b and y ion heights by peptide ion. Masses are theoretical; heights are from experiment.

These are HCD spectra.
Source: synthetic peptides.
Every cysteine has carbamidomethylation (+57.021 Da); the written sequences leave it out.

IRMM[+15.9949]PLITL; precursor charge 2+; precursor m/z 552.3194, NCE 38
132.10 / 24.7% "y1+"
233.15 / 61.1% "y2+"
270.19 / 6.4% "b2+"
274.64 / 46.9% "b4++"
323.16 / 16.0% "b5++"
379.71 / 2.8% "b6++"
401.23 / 12.1% "b3+"
436.25 / 1.4% "b7++"
548.27 / 100.0% "b4+"
645.32 / 3.0% "b5+"
758.41 / 34.7% "b6+"
871.49 / 20.3% "b7+"
972.54 / 1.8% "b8+"

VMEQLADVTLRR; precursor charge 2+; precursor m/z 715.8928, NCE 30
175.12 / 55.0% "y1+"
231.12 / 24.6% "b2+"
360.16 / 16.0% "b3+"
415.75 / 3.9% "y7++"
472.29 / 4.4% "y8++"
488.22 / 18.5% "b4+"
536.32 / 46.2% "y9++"
545.35 / 18.5% "y4+"
600.84 / 23.8% "y10++"
644.42 / 100.0% "y5+"
666.36 / 28.4% "y11++"
672.34 / 5.7% "b6+"
759.45 / 5.3% "y6+"
787.37 / 21.5% "b7+"
830.48 / 15.0% "y7+"
1256.67 / 26.7% "b11+"

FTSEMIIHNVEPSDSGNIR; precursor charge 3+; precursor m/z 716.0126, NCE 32
175.12 / 23.9% "y1+"
249.12 / 35.1% "b2+"
288.20 / 3.2% "y2+"
423.21 / 35.0% "y8++"
459.27 / 5.6% "y4+"
537.26 / 8.0% "b9++"
537.26 / 8.0% "y10++"
546.30 / 45.0% "y5+"
594.29 / 3.2% "y11++"
661.33 / 16.4% "y6+"
662.82 / 24.1% "y12++"
719.36 / 10.7% "y13++"
748.36 / 26.8% "y7+"
775.90 / 5.1% "y14++"
822.41 / 8.0% "b7+"
841.42 / 10.0% "y15++"
845.41 / 100.0% "y8+"
949.46 / 39.2% "y17++"
959.47 / 5.9% "b8+"
974.45 / 27.9% "y9+"
999.98 / 8.5% "y18++"
1073.51 / 16.6% "b9+"
1073.52 / 16.6% "y10+"
1172.58 / 5.4% "b10+"
1187.57 / 19.0% "y11+"
1301.62 / 7.5% "b11+"
1324.62 / 11.7% "y12+"

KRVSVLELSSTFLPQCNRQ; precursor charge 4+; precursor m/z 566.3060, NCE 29
147.08 / 54.2% "y1+"
303.18 / 1.3% "y2+"
401.68 / 100.0% "y6++"
417.22 / 4.9% "y3+"
458.23 / 4.5% "y7++"
463.30 / 3.2% "b8++"
471.30 / 1.5% "b4+"
506.81 / 3.7% "b9++"
550.33 / 2.1% "b10++"
577.25 / 22.9% "y4+"
600.85 / 19.3% "b11++"
674.39 / 39.0% "b12++"
705.31 / 13.5% "y5+"
730.93 / 21.9% "b13++"
802.36 / 80.3% "y6+"
812.50 / 5.4% "b7+"
915.45 / 2.3% "y7+"
925.58 / 2.9% "b8+"

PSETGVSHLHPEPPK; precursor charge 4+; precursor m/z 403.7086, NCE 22
147.11 / 14.9% "y1+"
185.09 / 11.9% "b2+"
244.17 / 6.4% "y2+"
284.16 / 100.0% "y5++"
314.13 / 5.5% "b3+"
341.22 / 47.1% "y3+"
347.85 / 17.3% "y9+++"
349.17 / 8.5% "b10+++"
380.88 / 3.8% "y10+++"
398.19 / 8.6% "b8++"
399.88 / 4.5% "y11+++"
409.23 / 5.3% "y7++"
424.54 / 31.2% "b12+++"
433.57 / 3.5% "y12+++"
456.89 / 28.6% "b13+++"
472.20 / 18.0% "b5+"
477.76 / 17.0% "y8++"
505.59 / 25.6% "y14+++"
521.28 / 57.6% "y9++"
523.26 / 55.4% "b10++"
567.31 / 12.9% "y5+"
571.27 / 6.3% "b6+"
599.32 / 15.4% "y11++"
636.30 / 13.4% "b12++"
649.85 / 30.0% "y12++"
704.37 / 5.8% "y6+"
908.45 / 11.3% "b9+"

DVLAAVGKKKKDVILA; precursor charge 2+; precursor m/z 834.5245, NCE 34
203.14 / 15.6% "y2+"
215.10 / 82.6% "b2+"
328.19 / 100.0% "b3+"
399.22 / 74.9% "b4+"
470.26 / 56.1% "b5+"
569.87 / 34.2% "b11++"
627.38 / 6.5% "b12++"
670.93 / 6.9% "y13++"
676.92 / 33.5% "b13++"
727.48 / 6.0% "y14++"
733.46 / 65.8% "b14++"
790.00 / 55.7% "b15++"
882.54 / 7.2% "b9+"
914.60 / 8.0% "y8+"
1099.72 / 15.4% "y10+"
1138.73 / 15.8% "b11+"
1198.79 / 6.7% "y11+"
1269.83 / 5.8% "y12+"

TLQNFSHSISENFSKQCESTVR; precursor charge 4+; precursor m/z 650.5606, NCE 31
175.12 / 33.1% "y1+"
215.14 / 100.0% "b2+"
274.19 / 6.0% "y2+"
343.20 / 8.6% "b3+"
375.24 / 7.1% "y3+"
440.20 / 11.8% "y7++"
458.22 / 5.3% "b8++"
462.27 / 26.3% "y4+"
504.25 / 23.7% "y8++"
547.77 / 27.1% "y9++"
558.28 / 3.9% "b10++"
591.31 / 22.6% "y5+"
604.31 / 6.8% "b5+"
621.30 / 29.7% "y10++"
622.80 / 7.4% "b11++"
636.97 / 19.7% "y16+++"
665.98 / 10.6% "y17+++"
670.31 / 4.1% "b17+++"
678.32 / 38.5% "y11++"
715.00 / 19.7% "y18+++"
742.84 / 11.2% "y12++"
751.34 / 47.1% "y6+"
753.01 / 60.9% "y19+++"
753.35 / 88.2% "b13++"
786.36 / 59.4% "y13++"
795.70 / 81.4% "y20+++"
833.40 / 17.8% "y21+++"
842.90 / 9.4% "y14++"
879.40 / 57.9% "y7+"
886.42 / 43.9% "y15++"
954.95 / 16.5% "y16++"
998.46 / 21.6% "y17++"
1007.49 / 14.3% "y8+"
1072.00 / 8.8% "y18++"
1094.53 / 20.6% "y9+"

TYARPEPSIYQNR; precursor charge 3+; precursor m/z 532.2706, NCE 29
175.12 / 12.2% "y1+"
265.12 / 10.9% "b2+"
289.16 / 5.6% "y2+"
290.65 / 8.2% "y4++"
347.19 / 2.7% "y5++"
359.68 / 3.4% "b6++"
408.21 / 7.0% "b7++"
417.22 / 28.3% "y3+"
439.23 / 15.2% "y7++"
451.72 / 5.8% "b8++"
492.26 / 6.9% "b4+"
508.26 / 4.7% "b9++"
552.28 / 3.3% "y9++"
580.28 / 74.3% "y4+"
630.33 / 7.7% "y10++"
665.85 / 100.0% "y11++"
693.37 / 18.7% "y5+"
718.35 / 23.0% "b6+"
747.38 / 22.2% "y12++"
780.40 / 15.2% "y6+"
877.45 / 7.3% "y7+"
902.44 / 18.9% "b8+"
1015.52 / 8.3% "b9+"

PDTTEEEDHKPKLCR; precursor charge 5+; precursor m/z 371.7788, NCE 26
175.12 / 6.4% "y1+"
213.09 / 72.5% "b2+"
224.62 / 2.2% "y3++"
288.67 / 2.2% "y4++"
313.52 / 100.0% "y7+++"
314.13 / 51.4% "b3+"
335.15 / 16.2% "y2+"
337.19 / 53.4% "y5++"
351.86 / 19.3% "y8+++"
394.87 / 17.5% "y9+++"
401.24 / 30.5% "y6++"
415.18 / 27.5% "b4+"
437.89 / 47.1% "y10+++"
448.23 / 34.0% "y3+"
469.77 / 29.7% "y7++"
480.90 / 6.4% "y11+++"
527.28 / 20.9% "y8++"
544.22 / 4.9% "b5+"
576.33 / 9.7% "y4+"
591.81 / 14.6% "y9++"
640.28 / 1.8% "b11++"
673.38 / 34.6% "y5+"
801.48 / 3.7% "y6+"

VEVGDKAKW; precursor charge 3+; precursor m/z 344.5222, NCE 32
205.10 / 50.7% "y1+"
229.12 / 37.0% "b2+"
266.67 / 4.9% "y4++"
324.18 / 8.2% "y5++"
333.19 / 61.0% "y2+"
352.69 / 33.4% "y6++"
402.22 / 21.6% "y7++"
404.23 / 32.9% "y3+"
532.32 / 32.8% "y4+"
647.35 / 13.6% "y5+"
704.37 / 100.0% "y6+"
803.44 / 5.6% "y7+"

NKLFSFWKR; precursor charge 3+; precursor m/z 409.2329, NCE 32
152.11 / 0.8% "y2++"
175.12 / 67.4% "y1+"
243.15 / 10.7% "b2+"
245.15 / 12.1% "y3++"
303.21 / 66.3% "y2+"
318.68 / 16.4% "y4++"
356.23 / 9.6% "b3+"
362.20 / 24.7% "y5++"
435.73 / 36.0% "y6++"
489.29 / 100.0% "y3+"
492.28 / 20.4% "y7++"
503.30 / 5.5% "b4+"
556.32 / 9.9% "y8++"
590.33 / 7.3% "b5+"
636.36 / 38.7% "y4+"
723.39 / 82.8% "y5+"
737.40 / 1.8% "b6+"
870.46 / 49.9% "y6+"
983.55 / 6.3% "y7+"